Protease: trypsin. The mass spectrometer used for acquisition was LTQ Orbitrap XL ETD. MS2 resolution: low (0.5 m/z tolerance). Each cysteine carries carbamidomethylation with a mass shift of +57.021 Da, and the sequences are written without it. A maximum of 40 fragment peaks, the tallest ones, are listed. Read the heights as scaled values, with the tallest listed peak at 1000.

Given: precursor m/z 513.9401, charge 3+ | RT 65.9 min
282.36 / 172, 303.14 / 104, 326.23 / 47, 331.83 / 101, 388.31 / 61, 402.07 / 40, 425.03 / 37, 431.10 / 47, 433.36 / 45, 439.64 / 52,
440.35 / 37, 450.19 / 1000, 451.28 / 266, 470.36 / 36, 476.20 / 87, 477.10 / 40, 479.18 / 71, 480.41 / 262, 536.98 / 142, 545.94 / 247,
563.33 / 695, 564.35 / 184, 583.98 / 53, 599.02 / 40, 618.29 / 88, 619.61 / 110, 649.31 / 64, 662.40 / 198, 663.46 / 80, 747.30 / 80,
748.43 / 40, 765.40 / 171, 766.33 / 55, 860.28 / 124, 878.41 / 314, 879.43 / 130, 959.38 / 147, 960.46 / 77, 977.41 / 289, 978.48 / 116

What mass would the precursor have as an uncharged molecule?
Evaluating 3 × (m/z − 1.00728) gives 1538.798 Da.

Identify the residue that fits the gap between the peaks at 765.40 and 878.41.
The distance between the peaks is 113.01, which fits the residue mass of leucine or isoleucine (L/I), 113.08.

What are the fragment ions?
y2 +QR (303.14) | y3 +F (450.19) | y4 +L (563.33) | y4++ (282.36) | y5 +V (662.40) | y5++ (331.83) | y6++ +L (388.31) | y9++ +EEY (599.02) | y10++ +T (649.31) | b6 (765.40) | b7 +L (878.41) | b7++ (439.64) | b8 +V (977.41) | b9++ +L (545.94) | b10++ +F (619.61) | b3-H2O (326.23) | b6-H2O (747.30) | b8-H2O++ (480.41) | b9-H2O++ (536.98) | y3 iso1 (451.28) | y4 iso1 (564.35) | y5 iso1 (663.46) | b6-H2O iso1 (748.43) | b6 iso1 (766.33) | b7 iso1 (879.43) | b8 iso1 (978.48)

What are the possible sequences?
ELTEEYLVLFQR, 99%

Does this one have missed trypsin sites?
None were missed.

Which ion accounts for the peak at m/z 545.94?
At m/z 545.94: b9++, corresponding to the first 9 residues (ELTEEYLVL), charge 2+.

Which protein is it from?
pyruvate, phosphate dikinase (TCDM_00696, V5BBD4), residues 184 to 195.